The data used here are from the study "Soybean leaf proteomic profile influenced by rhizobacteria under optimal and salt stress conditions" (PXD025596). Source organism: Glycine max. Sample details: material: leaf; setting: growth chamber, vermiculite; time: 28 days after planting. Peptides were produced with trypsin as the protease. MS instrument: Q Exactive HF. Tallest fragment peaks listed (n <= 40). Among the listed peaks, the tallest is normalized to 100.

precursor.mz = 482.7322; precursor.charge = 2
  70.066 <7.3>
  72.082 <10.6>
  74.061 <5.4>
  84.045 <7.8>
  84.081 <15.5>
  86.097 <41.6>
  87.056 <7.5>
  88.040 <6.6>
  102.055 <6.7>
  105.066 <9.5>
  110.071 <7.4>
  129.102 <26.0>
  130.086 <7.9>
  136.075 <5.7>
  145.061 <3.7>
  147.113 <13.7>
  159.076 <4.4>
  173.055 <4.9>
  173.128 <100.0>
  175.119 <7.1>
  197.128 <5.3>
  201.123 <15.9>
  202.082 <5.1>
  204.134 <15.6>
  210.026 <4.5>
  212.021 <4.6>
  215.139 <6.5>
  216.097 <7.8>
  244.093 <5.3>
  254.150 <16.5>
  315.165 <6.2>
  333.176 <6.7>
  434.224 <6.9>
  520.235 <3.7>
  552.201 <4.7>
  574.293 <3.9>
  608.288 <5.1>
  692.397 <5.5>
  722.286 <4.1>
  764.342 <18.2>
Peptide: SLSNETEGK
Assignment confidence: firm
Alternative assignments: n/a
Monoisotopic mass: 963.4509 Da | Mass error: -1.1 ppm | Bonds covered: 5 of 8 | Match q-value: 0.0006 | Residues whose order the peaks leave open: S1-L2, S3-E5
Fragment annotation: Imm-T (74.061) | Imm-E-H2O (84.045) | Imm-K-NH3 (84.081) | Imm-L/I (86.097) | Imm-N (87.056) | Imm-E (102.055) | y1-H2O+ (129.102) | y1-NH3+ (130.086) | y1+ (147.113) | a2+ (173.128) | b2+ (201.123) | int SN (202.082) | y2+ (204.134) | int NE-CO (216.097) | int NE (244.093) | y3-H2O+ (315.165) | y3+ (333.176) | y4+ (434.224) | y7+ (764.342)